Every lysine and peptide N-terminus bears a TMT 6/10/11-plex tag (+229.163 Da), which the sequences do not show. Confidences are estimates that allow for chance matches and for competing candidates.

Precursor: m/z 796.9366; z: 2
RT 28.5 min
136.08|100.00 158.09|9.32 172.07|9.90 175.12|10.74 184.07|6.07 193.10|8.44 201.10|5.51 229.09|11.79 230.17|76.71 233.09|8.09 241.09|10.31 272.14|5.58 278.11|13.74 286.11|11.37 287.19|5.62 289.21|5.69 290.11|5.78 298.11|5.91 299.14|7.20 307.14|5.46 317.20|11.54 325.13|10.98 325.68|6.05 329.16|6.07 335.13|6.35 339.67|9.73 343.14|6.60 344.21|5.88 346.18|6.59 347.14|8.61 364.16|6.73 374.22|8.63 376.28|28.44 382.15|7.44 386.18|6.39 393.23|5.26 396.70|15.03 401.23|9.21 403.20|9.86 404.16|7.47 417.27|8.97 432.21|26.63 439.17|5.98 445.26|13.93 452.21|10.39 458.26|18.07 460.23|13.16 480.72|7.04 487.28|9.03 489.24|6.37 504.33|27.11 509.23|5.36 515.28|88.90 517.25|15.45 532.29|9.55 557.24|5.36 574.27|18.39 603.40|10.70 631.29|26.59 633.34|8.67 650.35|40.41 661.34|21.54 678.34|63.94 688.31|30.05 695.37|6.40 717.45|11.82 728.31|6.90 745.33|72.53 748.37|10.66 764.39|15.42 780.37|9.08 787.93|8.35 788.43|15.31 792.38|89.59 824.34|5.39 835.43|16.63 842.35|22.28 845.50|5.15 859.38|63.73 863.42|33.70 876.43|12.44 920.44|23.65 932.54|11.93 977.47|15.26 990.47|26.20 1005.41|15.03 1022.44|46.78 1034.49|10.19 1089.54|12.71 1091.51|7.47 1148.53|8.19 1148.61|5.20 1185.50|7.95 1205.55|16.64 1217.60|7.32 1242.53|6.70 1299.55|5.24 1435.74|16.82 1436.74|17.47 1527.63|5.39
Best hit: SGASESQNVQK [0.99]
Mods: only the fixed ones
Molecular formula: C60[13C]8H115N17[15N]2O24
Theoretical neutral mass: 1591.8571 Da
Mass error: +0.9 ppm
Bonds covered: 10 of 10
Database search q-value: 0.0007
Protein's organism: Drosophila melanogaster
Observed mass: 1591.859 Da
Interpreted peaks: whole tag at 230.17, a1 at 289.21, b1 at 317.20, b2 at 374.22, y1 at 376.28, a3 at 417.27, b3 at 445.26, y6-NH3 2+ at 458.26, y2 at 504.33, b4 at 532.29, y3 at 603.40, a5 at 633.34, b5 at 661.34, y4 at 717.45, b6 at 748.37, prec-H2O 2+ at 787.93, prec-NH3 2+ at 788.43, y5 at 845.50, b7 at 876.43, y6 at 932.54, b8 at 990.47, b9 at 1089.54, y8 at 1148.61, b10 at 1217.60

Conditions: The sample was obtained from Drosophila melanogaster. Conditions of this sample: run type: fraction series; strain: w1118; material: thorax (skeletal muscle), male; mixed conditions: age 1 week and 8 weeks; fraction: 7. The digesting enzyme was trypsin. Fragment spectra were generated by HCD and measured on Orbitrap Fusion.